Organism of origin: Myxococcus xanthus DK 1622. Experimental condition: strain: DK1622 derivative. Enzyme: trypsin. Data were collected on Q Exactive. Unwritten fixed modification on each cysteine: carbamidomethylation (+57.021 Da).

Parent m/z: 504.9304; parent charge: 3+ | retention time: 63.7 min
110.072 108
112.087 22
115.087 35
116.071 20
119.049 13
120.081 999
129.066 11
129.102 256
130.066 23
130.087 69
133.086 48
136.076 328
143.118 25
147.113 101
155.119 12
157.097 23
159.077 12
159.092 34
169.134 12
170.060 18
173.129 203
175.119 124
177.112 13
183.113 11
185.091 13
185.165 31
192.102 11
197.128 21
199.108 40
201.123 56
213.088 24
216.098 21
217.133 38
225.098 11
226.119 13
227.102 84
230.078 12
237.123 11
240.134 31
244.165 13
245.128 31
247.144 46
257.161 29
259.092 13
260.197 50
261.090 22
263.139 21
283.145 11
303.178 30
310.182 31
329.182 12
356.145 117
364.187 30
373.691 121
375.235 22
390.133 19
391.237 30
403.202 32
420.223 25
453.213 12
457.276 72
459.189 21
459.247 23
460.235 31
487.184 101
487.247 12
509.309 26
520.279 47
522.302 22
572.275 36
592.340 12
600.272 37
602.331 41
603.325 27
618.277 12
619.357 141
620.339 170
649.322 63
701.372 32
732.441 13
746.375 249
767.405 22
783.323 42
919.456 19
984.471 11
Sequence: KQSLYFPEEMLK (99%)
Calculated monoisotopic mass: 1511.7694 Da | Mass error: -0.0 ppm | Intensity explained: 71% | Cleavages seen: 9 of 11 | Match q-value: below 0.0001 | Source protein: TIGR04563 family protein (MXAN_4361, Q1D489) | Species: Myxococcus xanthus | Observed mass: 1511.769 Da
Peak identities: y1 (147.11), y2 (260.20), y3 (391.24), y4 (520.28), y5 (649.32), y6 (746.38), y6++ (373.69), b2 (257.16), b4 (457.28), b5 (620.34), b6 (767.41), y1-H2O (129.10), y1-NH3 (130.09), b2-NH3 (240.13), b2-H2O++ (120.08), b5-H2O (602.33), a5 (592.34), int. SL-CO (173.13), int. SL-H2O (183.11), int. PE-CO (199.11), int. SL (201.12), int. QS (216.10), int. FP-CO (217.13), int. PE (227.10), int. FP (245.13), int. EE (259.09), int. EM (261.09), int. QSL (329.18), int. PEE (356.15), int. SLY (364.19), int. EEM (390.13), int. PEEM (487.18), int. PEEML (600.27), immonium Y (136.08)